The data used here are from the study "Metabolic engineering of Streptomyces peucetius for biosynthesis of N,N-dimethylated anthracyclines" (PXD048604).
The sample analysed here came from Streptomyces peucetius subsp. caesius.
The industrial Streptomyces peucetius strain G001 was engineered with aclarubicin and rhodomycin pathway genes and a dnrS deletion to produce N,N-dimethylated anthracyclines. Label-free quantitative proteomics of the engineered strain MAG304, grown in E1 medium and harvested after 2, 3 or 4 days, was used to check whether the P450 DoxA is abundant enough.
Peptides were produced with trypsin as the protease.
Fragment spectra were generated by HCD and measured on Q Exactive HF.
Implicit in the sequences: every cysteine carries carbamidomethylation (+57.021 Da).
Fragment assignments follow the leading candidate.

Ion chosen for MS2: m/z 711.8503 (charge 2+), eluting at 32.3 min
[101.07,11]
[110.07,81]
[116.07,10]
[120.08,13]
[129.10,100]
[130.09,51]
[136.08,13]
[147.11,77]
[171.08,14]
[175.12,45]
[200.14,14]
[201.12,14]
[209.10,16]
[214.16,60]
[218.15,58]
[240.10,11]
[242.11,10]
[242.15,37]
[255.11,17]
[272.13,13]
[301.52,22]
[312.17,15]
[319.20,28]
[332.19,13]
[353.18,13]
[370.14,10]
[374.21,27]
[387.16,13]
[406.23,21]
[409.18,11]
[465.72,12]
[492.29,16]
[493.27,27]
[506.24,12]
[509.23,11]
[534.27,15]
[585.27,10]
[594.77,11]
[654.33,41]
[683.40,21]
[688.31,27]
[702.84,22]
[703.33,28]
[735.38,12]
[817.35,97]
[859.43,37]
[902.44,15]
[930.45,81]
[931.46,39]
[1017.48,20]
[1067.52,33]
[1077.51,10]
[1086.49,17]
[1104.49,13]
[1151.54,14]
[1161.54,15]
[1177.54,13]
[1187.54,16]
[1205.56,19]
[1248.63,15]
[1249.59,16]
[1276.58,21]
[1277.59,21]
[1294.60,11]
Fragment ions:
  129.10 y(1)-H2O
  130.09 y(1)-NH3
  147.11 y(1)
  200.14 y(2)-H2O
  201.12 y(2)-NH3
  218.15 y(2)
  255.11 b(2)-NH3
  272.13 b(2)
  319.20 y(3)
  370.14 b(3)-NH3
  387.16 b(3)
  406.23 y(4)
  409.18 b(7)²⁺
  465.72 b(8)²⁺
  493.27 y(5)
  509.23 b(9)²⁺
  594.77 b(11)-NH3²⁺
  654.33 y(12)²⁺
  688.31 b(6)
  702.84 precursor-H2O²⁺
  703.33 precursor-NH3²⁺
  735.38 y(7)
  817.35 b(7)
  902.44 a(8)
  930.45 b(8)
  1017.48 b(9)
  1086.49 b(10)-H2O
  1104.49 b(10)
  1151.54 y(11)
  1177.54 a(11)
  1187.54 b(11)-H2O
  1205.56 b(11)
  1276.58 b(12)
Peptide: DRDMGIELSSTAK, 0.99
Molecular formula: C57H99N17O23S
Theoretical neutral mass: 1421.6820 Da
Precursor mass error: +2.8 ppm
Cleavages seen: 10 of 12
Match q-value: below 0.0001
From protein: ATP-dependent Clp protease ATP-binding subunit (OGH68_20580, A0ABY6ICN5)
Protein's organism: Streptomyces peucetius
Order taken from the database: M4-I6